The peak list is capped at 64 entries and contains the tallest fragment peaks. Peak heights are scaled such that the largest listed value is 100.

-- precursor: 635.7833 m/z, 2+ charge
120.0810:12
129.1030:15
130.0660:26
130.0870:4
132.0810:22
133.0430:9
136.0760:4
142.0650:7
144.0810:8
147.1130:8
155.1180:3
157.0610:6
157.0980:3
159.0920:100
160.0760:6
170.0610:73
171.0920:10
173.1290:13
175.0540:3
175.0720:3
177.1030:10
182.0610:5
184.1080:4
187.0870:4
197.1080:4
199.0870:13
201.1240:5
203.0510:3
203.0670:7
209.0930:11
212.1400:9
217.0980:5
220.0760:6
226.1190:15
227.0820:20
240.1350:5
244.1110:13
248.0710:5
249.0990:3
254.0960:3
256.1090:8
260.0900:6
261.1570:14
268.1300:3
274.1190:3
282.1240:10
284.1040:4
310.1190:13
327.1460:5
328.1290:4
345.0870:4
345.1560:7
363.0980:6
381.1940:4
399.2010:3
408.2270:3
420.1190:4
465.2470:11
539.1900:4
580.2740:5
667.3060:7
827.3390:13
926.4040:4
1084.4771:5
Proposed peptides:
  WGTVC(+57.02)SDGFNK (0.99)
Modified residues: carbamidomethylation on C5
Formula: C55H79N15O18S
Monoisotopic mass: 1269.5448 Da
Share of listed intensity explained: 42%
Cleavages seen: 10 of 10
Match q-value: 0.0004
Protein match: Deleted in malignant brain tumors 1 protein (MGAL_10B091595, A0A8B6G338)
Position in protein: 582-592
Order not shown by the fragments: none
Peak labels:
120.0810:12 "Imm-F"
129.1030:15 "y1-H2O"
130.0660:26 "n/a"
130.0870:4 "y1-NH3"
132.0810:22 "n/a"
133.0430:9 "Imm-C(cam)"
136.0760:4 "n/a"
142.0650:7 "n/a"
144.0810:8 "n/a"
147.1130:8 "y1"
155.1180:3 "n/a"
157.0610:6 "n/a"
157.0980:3 "n/a"
159.0920:100 "Imm-W"
160.0760:6 "n/a"
170.0610:73 "n/a"
171.0920:10 "n/a"
173.1290:13 "n/a"
175.0540:3 "n/a"
175.0720:3 "n/a"
177.1030:10 "n/a"
182.0610:5 "n/a"
184.1080:4 "n/a"
187.0870:4 "n/a"
197.1080:4 "n/a"
199.0870:13 "n/a"
201.1240:5 "n/a"
203.0510:3 "n/a"
203.0670:7 "n/a"
209.0930:11 "n/a"
212.1400:9 "n/a"
217.0980:5 "n/a"
220.0760:6 "n/a"
226.1190:15 "n/a"
227.0820:20 "n/a"
240.1350:5 "n/a"
244.1110:13 "b2"
248.0710:5 "n/a"
249.0990:3 "n/a"
254.0960:3 "n/a"
256.1090:8 "n/a"
260.0900:6 "internal SDG"
261.1570:14 "y2"
268.1300:3 "n/a"
274.1190:3 "n/a"
282.1240:10 "y5-NH3++"
284.1040:4 "n/a"
310.1190:13 "n/a"
327.1460:5 "b3-H2O"
328.1290:4 "n/a"
345.0870:4 "internal C(+57.02)SD-H2O"
345.1560:7 "b3"
363.0980:6 "internal C(+57.02)SD"
381.1940:4 "n/a"
399.2010:3 "n/a"
408.2270:3 "y3"
420.1190:4 "internal C(+57.02)SDG"
465.2470:11 "y4"
539.1900:4 "n/a"
580.2740:5 "y5"
667.3060:7 "y6"
827.3390:13 "y7"
926.4040:4 "y8"
1084.4771:5 "y10"

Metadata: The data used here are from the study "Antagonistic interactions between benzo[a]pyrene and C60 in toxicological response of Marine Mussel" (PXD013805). The sample material stems from Mytilus galloprovincialis. The protease here was trypsin. These spectra were measured on LTQ Orbitrap Velos.